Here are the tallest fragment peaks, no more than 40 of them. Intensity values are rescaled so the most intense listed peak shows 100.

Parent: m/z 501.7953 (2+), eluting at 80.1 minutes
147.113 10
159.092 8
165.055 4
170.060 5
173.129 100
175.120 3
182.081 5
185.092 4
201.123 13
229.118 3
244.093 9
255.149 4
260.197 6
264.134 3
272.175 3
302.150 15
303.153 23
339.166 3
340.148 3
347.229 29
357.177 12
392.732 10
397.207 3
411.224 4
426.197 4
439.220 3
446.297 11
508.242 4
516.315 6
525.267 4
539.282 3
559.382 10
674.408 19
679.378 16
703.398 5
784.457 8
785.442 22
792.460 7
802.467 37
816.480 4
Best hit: SIQDLVSLK, probability 99%
Theoretical neutral mass: 1001.5757 Da; Explained intensity: 69%; Protein match: SEC63 homolog, protein translocation regulator (Sec63, A0A8I5ZYJ9); Measured neutral mass: 1001.576 Da; Stretches of unproven order: S1-I2
What each peak is:
173.129,a2
802.467,y7
347.229,y3
785.442,y7-17
674.408,y6
201.123,b2
357.177,internal IQD
446.297,y4
392.732,y7-18^2
559.382,y5
147.113,y1
244.093,internal QD
784.457,y7-18
260.197,y2
426.197,b4-18
229.118,internal DL
539.282,b5-18

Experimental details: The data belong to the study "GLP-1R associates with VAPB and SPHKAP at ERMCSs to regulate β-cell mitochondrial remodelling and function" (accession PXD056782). organism=Rattus norvegicus. The study asks how the activated GLP-1 receptor in pancreatic beta cells links to mitochondrial remodelling. Anti-FLAG co-immunoprecipitates from rat INS-1 832/3 cells stably expressing SNAP/FLAG-tagged human GLP-1R were analysed by label-free LC-MS/MS to define receptor interactors under vehicle versus brief agonist stimulation. Sample details: material: beta cell line (insulinoma cells); extract: anti-FLAG co-immunoprecipitate, on-bead tryptic digest. The enzyme used for digestion was trypsin. Measured on Q Exactive (HCD).